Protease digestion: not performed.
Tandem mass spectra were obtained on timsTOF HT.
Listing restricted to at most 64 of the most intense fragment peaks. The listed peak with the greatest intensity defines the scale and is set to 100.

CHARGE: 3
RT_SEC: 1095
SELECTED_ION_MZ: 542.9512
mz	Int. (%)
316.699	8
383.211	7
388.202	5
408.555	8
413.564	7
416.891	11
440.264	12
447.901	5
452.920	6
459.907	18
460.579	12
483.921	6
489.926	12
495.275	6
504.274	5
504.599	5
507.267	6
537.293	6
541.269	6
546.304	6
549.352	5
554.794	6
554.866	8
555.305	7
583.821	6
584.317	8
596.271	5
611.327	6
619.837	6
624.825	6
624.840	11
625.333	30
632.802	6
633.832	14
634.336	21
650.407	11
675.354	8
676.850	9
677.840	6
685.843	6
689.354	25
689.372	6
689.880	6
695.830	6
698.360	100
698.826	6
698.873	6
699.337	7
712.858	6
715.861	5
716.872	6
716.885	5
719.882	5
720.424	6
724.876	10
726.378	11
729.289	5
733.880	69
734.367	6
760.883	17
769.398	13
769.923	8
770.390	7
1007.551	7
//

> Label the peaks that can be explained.
549.352: b5
650.407: b6 +T
1007.551: b9 +IDE
504.274: b9(2+)
633.832: b12(2+) +TGT
698.360: b13(2+) +E
733.880: b14(2+) +A
769.398: b15(2+) +A
316.699: b6-H2O(2+)
495.275: b9-H2O(2+)
624.840: b12-H2O(2+)
625.333: b12-NH3(2+)
689.354: b13-H2O(2+)
724.876: b14-H2O(2+)
760.883: b15-NH3(2+)
634.336: b12(2+) isotope

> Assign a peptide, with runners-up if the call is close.
HKAVLTIDETGTEAAA (high, 99%)

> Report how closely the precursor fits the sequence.
The calculated value is m/z 542.9493, and the resulting error is +3.5 ppm.

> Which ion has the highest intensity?
The peak at m/z 698.360 belongs to b13(2+), i.e. the first 13 residues (HKAVLTIDETGTE), charge 2+.

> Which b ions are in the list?
b5, b6, b9, b12, b13, b14 and b15.